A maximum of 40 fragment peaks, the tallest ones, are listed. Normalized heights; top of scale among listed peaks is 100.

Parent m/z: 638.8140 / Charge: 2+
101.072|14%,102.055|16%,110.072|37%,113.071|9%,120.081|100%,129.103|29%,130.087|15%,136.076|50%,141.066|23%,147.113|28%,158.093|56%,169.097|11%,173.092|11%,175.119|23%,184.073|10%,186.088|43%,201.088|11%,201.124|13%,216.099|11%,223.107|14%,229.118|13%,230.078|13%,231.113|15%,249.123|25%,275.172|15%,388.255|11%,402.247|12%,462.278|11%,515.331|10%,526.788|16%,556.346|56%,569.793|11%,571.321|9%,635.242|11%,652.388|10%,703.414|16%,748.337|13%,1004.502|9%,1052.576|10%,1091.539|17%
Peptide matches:
1. NASDDAFPALGAK | 0.99
Modified residues: none
Molecular formula: C55H85N15O20
Matched intensity: 51%
Bond coverage: 7 of 12
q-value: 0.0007
Specificity: one end was not made by the enzyme
Order taken from the database: N1-A2, D4-A6, P8-A9, G11-A12
Explained peaks: 120.08 imm. F | 129.10 y1-H2O | 130.09 y1-NH3 | 147.11 y1 | 158.09 a2 | 169.10 int PA | 186.09 b2 | 201.12 y2-NH3 | 275.17 y3 | 388.26 y4 | 556.35 y6 | 703.41 y7 | 1004.50 y10 | 1091.54 y11

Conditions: Proteins were subjected to digestion with trypsin. For these spectra the fragmentation method was HCD.